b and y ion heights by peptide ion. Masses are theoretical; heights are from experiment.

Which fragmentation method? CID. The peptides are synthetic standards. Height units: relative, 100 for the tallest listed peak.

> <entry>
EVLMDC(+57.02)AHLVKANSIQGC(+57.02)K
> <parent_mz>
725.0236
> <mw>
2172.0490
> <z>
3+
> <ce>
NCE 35
'229.118': 4 b2
'303.157': 1 y5++
'307.143': 1 y2
'342.202': 6 b3
'364.165': 5 y3
'439.213': 2 y8++
'473.243': 1 b4
'478.702': 1 b8++
'492.223': 6 y4
'503.261': 20 y9++
'535.244': 1 b9++
'552.795': 16 y10++
'584.778': 1 b10++
'588.270': 2 b5
'605.308': 6 y5
'609.337': 19 y11++
'677.867': 7 y12++
'692.340': 10 y6
'713.385': 58 y13++
'741.366': 2 b13++
'748.300': 1 b6
'784.882': 2 b14++
'793.401': 35 y14++
'806.383': 10 y7
'819.338': 2 b7
'841.424': 3 b15++
'850.914': 100 y15++
'877.420': 17 y8
'905.453': 1 b16++
'916.434': 80 y16++
'933.964': 1 b17++
'956.396': 6 b8
'972.976': 85 y17++
'1005.515': 9 y9
'1013.979': 5 b18++
'1069.480': 3 b9
'1104.583': 2 y10
'1168.549': 5 b10
'1217.667': 1 y11
'1296.644': 1 b11
'1367.681': 1 b12

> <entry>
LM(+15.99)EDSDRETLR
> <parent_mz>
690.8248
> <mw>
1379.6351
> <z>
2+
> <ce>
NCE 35
'261.127': 6 b2
'288.203': 3 y2
'337.701': 23 y5++
'389.251': 19 y3
'390.169': 8 b3
'395.214': 7 y6++
'432.182': 2 b7++
'438.730': 85 y7++
'496.244': 31 y8++
'496.703': 31 b8++
'505.196': 10 b4
'518.293': 10 y4
'547.227': 5 b9++
'560.765': 12 y9++
'592.228': 4 b5
'634.283': 19 y10++
'674.394': 100 y5
'707.255': 11 b6
'789.421': 3 y6
'863.356': 4 b7
'876.453': 11 y7
'991.480': 2 y8
'992.399': 12 b8
'1093.447': 5 b9
'1120.523': 5 y9
'1206.531': 11 b10

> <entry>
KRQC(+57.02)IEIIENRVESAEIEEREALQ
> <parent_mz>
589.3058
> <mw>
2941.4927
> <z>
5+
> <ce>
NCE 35
'229.464': 1 b5+++
'260.160': 2 y2
'272.478': 1 b6+++
'285.203': 1 b2
'308.674': 1 y5++
'310.173': 1 b7+++
'331.198': 1 y3
'343.692': 1 b5++
'373.196': 1 y6++
'408.213': 1 b6++
'413.262': 1 b3
'428.896': 1 b10+++
'437.717': 1 y7++
'460.240': 1 y4
'464.755': 1 b7++
'480.930': 1 b11+++
'494.259': 1 y8++
'521.297': 1 b8++
'553.616': 1 y14+++
'556.966': 1 b13+++
'558.780': 1 y9++
'573.293': 1 b4
'594.299': 1 y10++
'616.341': 1 y5
'634.645': 1 y16+++
'642.840': 1 b10++
'652.670': 16 b16+++
'672.340': 100 y17+++
'686.377': 1 b5
'690.365': 2 b17+++
'710.034': 1 y18+++
'720.891': 1 b11++
'733.379': 3 b18+++
'745.384': 2 y6
'751.870': 1 y13++
'753.048': 1 y19+++
'770.425': 1 b12++
'790.743': 1 y20+++
'815.419': 1 b6
'828.427': 1 b20+++
'834.946': 1 b13++
'844.087': 1 y21+++
'874.427': 1 y7
'878.462': 1 b14++
'886.773': 1 y22+++
'886.942': 1 y15++
'913.981': 1 b15++
'928.503': 1 b7
'932.815': 1 b23+++
'951.464': 1 y16++
'978.502': 2 b16++
'987.511': 1 y8
'1035.044': 1 b17++
'1041.587': 1 b8
'1129.069': 1 y19++
'1274.622': 1 y11

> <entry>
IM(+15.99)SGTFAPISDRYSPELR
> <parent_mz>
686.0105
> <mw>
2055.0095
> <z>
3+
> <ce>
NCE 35
'209.126': 1 y3++
'261.127': 4 b2
'288.203': 3 y2
'301.169': 1 y5++
'348.159': 1 b3
'382.701': 1 y6++
'405.180': 1 b4
'417.246': 1 y3
'460.751': 1 y7++
'506.228': 1 b5
'514.298': 1 y4
'518.265': 1 y8++
'561.781': 1 y9++
'601.330': 1 y5
'618.323': 1 y10++
'653.296': 2 b6
'666.849': 6 y11++
'702.367': 7 y12++
'724.333': 1 b7
'728.350': 1 b13++
'764.394': 1 y6
'771.867': 1 b14++
'775.902': 13 y13++
'820.393': 1 b15++
'821.386': 1 b8
'826.426': 7 y14++
'854.936': 14 y15++
'884.914': 4 b16++
'898.452': 100 y16++
'920.495': 1 y7
'934.470': 1 b9
'941.456': 1 b17++
'971.970': 5 y17++
'1021.502': 1 b10
'1035.522': 1 y8
'1122.554': 1 y9
'1136.529': 1 b11
'1235.638': 1 y10
'1403.728': 1 y12
'1455.694': 1 b13
'1542.726': 1 b14

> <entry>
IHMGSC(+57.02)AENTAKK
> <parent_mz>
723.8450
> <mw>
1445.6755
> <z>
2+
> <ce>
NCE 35
'251.150': 33 b2
'275.208': 3 y2
'345.693': 1 y6++
'346.245': 3 y3
'379.160': 1 b7++
'381.211': 1 y7++
'382.191': 33 b3
'439.212': 5 b4
'443.681': 1 b8++
'447.293': 3 y4
'500.702': 1 b9++
'504.743': 1 y9++
'526.244': 5 b5
'533.253': 1 y10++
'551.226': 4 b10++
'561.336': 11 y5
'586.745': 3 b11++
'598.774': 24 y11++
'650.792': 14 b12++
'667.303': 72 y12++
'686.275': 11 b6
'690.378': 12 y6
'757.312': 8 b7
'761.415': 9 y7
'886.355': 12 b8
'921.446': 11 y8
'1000.398': 3 b9
'1008.478': 8 y9
'1065.499': 58 y10
'1101.445': 4 b10
'1172.482': 23 b11
'1196.540': 100 y11
'1300.577': 11 b12

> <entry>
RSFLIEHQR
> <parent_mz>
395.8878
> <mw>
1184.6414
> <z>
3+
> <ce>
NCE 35
'122.574': 1 b2++
'152.092': 1 y2++
'175.119': 78 y1
'196.108': 1 b3++
'220.622': 32 y3++
'244.140': 2 b2
'252.650': 2 b4++
'285.143': 10 y4++
'303.178': 34 y2
'309.192': 3 b5++
'341.685': 22 y5++
'391.209': 11 b3
'398.227': 2 y6++
'440.236': 73 y3
'442.243': 20 b7++
'504.293': 100 b4
'506.272': 16 b8++
'515.277': 33 y8++
'569.279': 65 y4
'617.377': 48 b5
'682.363': 10 y5
'746.420': 21 b6
'795.447': 1 y6
'883.478': 1 b7
'1029.548': 1 y8

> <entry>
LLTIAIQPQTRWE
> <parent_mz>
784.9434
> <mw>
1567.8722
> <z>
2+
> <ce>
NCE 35
'227.175': 1 b2
'328.223': 2 b3
'334.140': 4 y2
'408.704': 1 y6++
'441.307': 1 b4
'472.733': 1 y7++
'490.241': 7 y3
'512.344': 9 b5
'529.275': 1 y8++
'564.793': 1 y9++
'591.289': 7 y4
'618.377': 5 b11++
'621.336': 3 y10++
'625.428': 13 b6
'671.859': 9 y11++
'711.417': 17 b12++
'719.347': 3 y5
'728.401': 1 y12++
'753.487': 17 b7
'816.400': 100 y6
'850.540': 1 b8
'944.458': 43 y7
'978.598': 3 b9
'1057.542': 24 y8
'1079.646': 4 b10
'1128.580': 18 y9
'1235.747': 13 b11
'1241.664': 2 y10
'1342.711': 2 y11
'1421.826': 1 b12
'1455.795': 1 y12

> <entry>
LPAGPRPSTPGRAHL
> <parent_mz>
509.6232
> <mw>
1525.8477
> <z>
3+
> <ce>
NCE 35
'211.144': 4 b2
'269.161': 2 y2
'282.181': 2 b3
'296.682': 1 b6++
'325.690': 13 y6++
'339.203': 2 b4
'340.198': 1 y3
'345.208': 1 b7++
'376.214': 1 y7++
'388.724': 1 b8++
'436.255': 1 b5
'439.248': 10 b9++
'468.257': 2 y9++
'487.775': 3 b10++
'496.299': 1 y4
'516.285': 1 b11++
'546.307': 1 y10++
'553.320': 1 y5
'592.357': 1 b6
'594.336': 1 b12++
'594.833': 13 y11++
'623.344': 24 y12++
'650.373': 9 y6
'658.863': 100 y13++
'689.409': 1 b7
'698.384': 9 b14++
'707.389': 37 y14++
'776.441': 1 b8
'838.453': 1 y8
'877.489': 5 b9
'935.506': 1 y9

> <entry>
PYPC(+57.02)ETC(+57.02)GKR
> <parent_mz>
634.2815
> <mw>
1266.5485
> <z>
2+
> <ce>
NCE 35
'261.123': 9 b2
'303.214': 1 y2
'358.176': 1 b3
'360.235': 1 y3
'455.697': 2 y7++
'504.223': 100 y8++
'518.207': 1 b4
'520.266': 2 y4
'547.226': 1 b9++
'585.755': 17 y9++
'621.314': 5 y5
'647.249': 1 b5
'748.297': 1 b6
'750.356': 3 y6
'908.328': 1 b7
'910.387': 3 y7
'965.349': 1 b8
'1007.440': 44 y8
'1093.444': 3 b9
'1170.503': 1 y9

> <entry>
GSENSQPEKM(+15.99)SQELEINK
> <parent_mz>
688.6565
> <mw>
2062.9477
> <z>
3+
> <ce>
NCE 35
'252.145': 1 y4++
'261.156': 3 y2
'274.103': 1 b3
'308.687': 1 y5++
'373.208': 1 y6++
'374.240': 5 y3
'388.146': 2 b4
'437.237': 1 y7++
'475.178': 3 b5
'479.217': 1 b9++
'480.753': 1 y8++
'503.282': 7 y4
'552.735': 2 b10++
'554.271': 2 y9++
'596.251': 5 b11++
'603.237': 10 b6
'616.366': 14 y5
'618.319': 11 y10++
'660.280': 18 b12++
'682.840': 5 y11++
'700.290': 2 b7
'724.802': 8 b13++
'731.366': 100 y12++
'745.409': 20 y6
'781.344': 7 b14++
'795.396': 8 y13++
'829.332': 4 b8
'838.912': 17 y14++
'845.865': 12 b15++
'873.468': 6 y7
'895.933': 22 y15++
'902.407': 9 b16++
'957.427': 2 b9
'960.454': 22 y16++
'960.500': 22 y8
'1003.970': 1 y17++
'1104.463': 1 b10
'1107.535': 2 y9
'1191.495': 1 b11
'1235.630': 1 y10
'1319.553': 1 b12
'1364.673': 1 y11
'1448.596': 1 b13
'1461.725': 1 y12

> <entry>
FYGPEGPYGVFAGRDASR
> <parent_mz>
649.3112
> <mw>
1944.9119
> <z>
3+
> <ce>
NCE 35
'262.151': 1 y2
'311.139': 7 b2
'331.172': 1 y6++
'333.188': 1 y3
'368.160': 3 b3
'440.225': 1 y8++
'448.215': 1 y4
'465.213': 1 b4
'518.270': 1 y10++
'594.256': 1 b5
'599.802': 1 y11++
'676.839': 11 y13++
'732.375': 1 y7
'741.360': 3 y14++
'748.330': 1 b7
'789.887': 18 y15++
'807.373': 1 b15++
'818.397': 100 y16++
'842.891': 1 b16++
'879.443': 1 y8
'886.407': 1 b17++
'899.929': 3 y17++
'911.393': 1 b8
'968.415': 1 b9
'978.512': 1 y9
'1035.533': 1 y10
'1067.483': 1 b10